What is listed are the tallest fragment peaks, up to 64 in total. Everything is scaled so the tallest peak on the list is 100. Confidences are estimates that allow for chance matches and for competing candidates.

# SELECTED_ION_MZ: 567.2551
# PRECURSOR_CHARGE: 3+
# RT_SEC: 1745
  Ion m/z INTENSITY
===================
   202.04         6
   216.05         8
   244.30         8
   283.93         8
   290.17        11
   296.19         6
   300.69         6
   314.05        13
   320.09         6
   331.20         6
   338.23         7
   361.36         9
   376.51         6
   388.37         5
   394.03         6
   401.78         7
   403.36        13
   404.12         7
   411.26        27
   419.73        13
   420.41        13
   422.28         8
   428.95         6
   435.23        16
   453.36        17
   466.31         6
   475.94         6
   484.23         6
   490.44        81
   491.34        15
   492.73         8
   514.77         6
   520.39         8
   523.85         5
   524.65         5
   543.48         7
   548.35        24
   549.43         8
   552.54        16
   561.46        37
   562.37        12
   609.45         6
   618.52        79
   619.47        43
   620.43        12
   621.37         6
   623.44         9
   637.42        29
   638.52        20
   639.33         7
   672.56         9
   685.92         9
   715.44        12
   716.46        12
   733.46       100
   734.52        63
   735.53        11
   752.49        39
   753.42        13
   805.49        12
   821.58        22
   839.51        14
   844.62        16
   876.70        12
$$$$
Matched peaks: y7+ at 733.46; y4+ at 490.44; y6+ at 618.52; b7+ at 752.49; y5+ at 561.46; b6+ at 637.42; b5-H2O+ at 548.35; b4+ at 453.36; b4-H2O+ at 435.23; y4+ isotope at 491.34; b8+ at 839.51; b7+ isotope at 753.42; y3+ at 403.36; b8++ at 420.41; y5+ isotope at 562.37; y7-H2O+ at 715.44; y2+ at 290.17; b5++ at 283.93; b5-H2O+ isotope at 549.43; y5-H2O+ at 543.48; b3+ at 338.23; a6+ at 609.45
Proposed sequence: EAHDLADSQDGASIDR (near certain, 99%)
Modified residues: none | Monoisotopic mass: 1698.7445 Da | Precursor neutral mass: 1698.743 Da | Specificity: one end was not made by the enzyme

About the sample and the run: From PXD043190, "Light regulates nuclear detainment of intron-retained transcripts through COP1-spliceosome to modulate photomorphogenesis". The sample is from Arabidopsis thaliana. Sample details: genotype: DCS4 overexpression (Flag tag); treatment: immunoprecipitation bait DCS4 (Flag tag). The proteins had been digested by trypsin. The spectra come from Orbitrap Fusion, and fragmentation was by HCD. The fragment scans are low resolution (about ±0.5 m/z).